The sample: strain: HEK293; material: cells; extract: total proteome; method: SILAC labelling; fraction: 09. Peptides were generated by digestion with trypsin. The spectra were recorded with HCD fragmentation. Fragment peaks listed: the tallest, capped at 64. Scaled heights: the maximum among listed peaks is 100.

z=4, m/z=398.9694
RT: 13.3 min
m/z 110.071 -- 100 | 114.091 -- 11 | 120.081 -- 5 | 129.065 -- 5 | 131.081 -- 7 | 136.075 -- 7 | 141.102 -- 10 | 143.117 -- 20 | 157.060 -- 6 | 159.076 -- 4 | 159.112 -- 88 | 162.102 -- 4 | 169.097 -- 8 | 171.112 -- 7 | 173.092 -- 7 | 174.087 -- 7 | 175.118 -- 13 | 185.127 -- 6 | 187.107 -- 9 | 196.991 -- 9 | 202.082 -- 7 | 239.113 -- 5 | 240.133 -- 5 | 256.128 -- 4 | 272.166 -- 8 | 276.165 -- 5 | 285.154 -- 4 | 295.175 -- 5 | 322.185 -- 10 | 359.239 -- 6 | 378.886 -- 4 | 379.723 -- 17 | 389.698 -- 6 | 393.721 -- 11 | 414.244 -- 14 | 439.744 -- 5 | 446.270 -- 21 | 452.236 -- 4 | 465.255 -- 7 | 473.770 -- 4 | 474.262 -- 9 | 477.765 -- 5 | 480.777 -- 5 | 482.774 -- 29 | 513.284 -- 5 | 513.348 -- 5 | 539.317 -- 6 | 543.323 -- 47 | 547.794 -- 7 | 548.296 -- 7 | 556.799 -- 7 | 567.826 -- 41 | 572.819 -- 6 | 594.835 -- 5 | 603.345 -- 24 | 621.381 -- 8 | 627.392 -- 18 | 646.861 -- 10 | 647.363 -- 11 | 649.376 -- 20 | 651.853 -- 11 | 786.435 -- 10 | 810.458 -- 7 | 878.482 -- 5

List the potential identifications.
1. SVNSAGLHTVQRAPR | 99%

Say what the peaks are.
175.118 is y1 | 414.244 is y7^2+ | 482.774 is y8^2+ | 322.185 is y8^3+ | 539.317 is y9^2+ | 567.826 is y10^2+ | 378.886 is y10^3+ | 603.345 is y11^2+ | 646.861 is y12^2+ | 187.107 is b2 | 810.458 is y7-17 | 473.770 is y8-18^2+ | 474.262 is y8-17^2+ | 594.835 is y11-17^2+ | 169.097 is b2-18 | 159.112 is a2 | 129.065 is internal AG | 131.081 is internal SA-28 | 143.117 is internal GL-28 | 159.076 is internal SA | 171.112 is internal GL | 174.087 is internal NS-28 | 202.082 is internal NS | 239.113 is internal HT | 110.071 is immonium H | 647.363 is y12^2+ M+1
Probably mixed in: PIRPGQHPAASPTHPSAIR/5 at m/z 398.82, with 359.239 is y3 | 446.270 is y4 | 543.323 is y5 | 649.376 is b6 | 786.435 is b7 | 878.482 is y8